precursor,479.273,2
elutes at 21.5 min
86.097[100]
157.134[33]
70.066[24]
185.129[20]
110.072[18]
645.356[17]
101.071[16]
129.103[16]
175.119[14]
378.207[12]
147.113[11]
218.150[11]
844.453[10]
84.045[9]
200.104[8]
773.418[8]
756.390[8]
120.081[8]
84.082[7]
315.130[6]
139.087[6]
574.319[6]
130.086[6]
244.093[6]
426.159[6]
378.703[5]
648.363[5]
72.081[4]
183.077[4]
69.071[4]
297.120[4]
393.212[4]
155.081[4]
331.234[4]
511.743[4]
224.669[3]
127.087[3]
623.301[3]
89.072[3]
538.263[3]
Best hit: LAAGVEELR 0.80; LAIEQANAK 0.10
Another sequence also explains some of the peaks.
Fragment matches (first sequence): 72.081 (V immonium) | 84.045 (E-H2O immonium) | 86.097 (L/I immonium) | 157.134 (a2) | 175.119 (y1) | 185.129 (b2) | 200.104 (int(AAG)) | 378.207 (y7-H2O++) | 645.356 (y5) | 756.390 (y7-NH3) | 773.418 (y7) | 844.453 (y8)

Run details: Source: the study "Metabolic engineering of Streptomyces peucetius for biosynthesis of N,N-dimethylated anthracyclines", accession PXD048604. Sample source (organism): Streptomyces peucetius subsp. caesius. The proteins had been digested by trypsin. The instrument in this experiment was Q Exactive HF; ions were fragmented by HCD.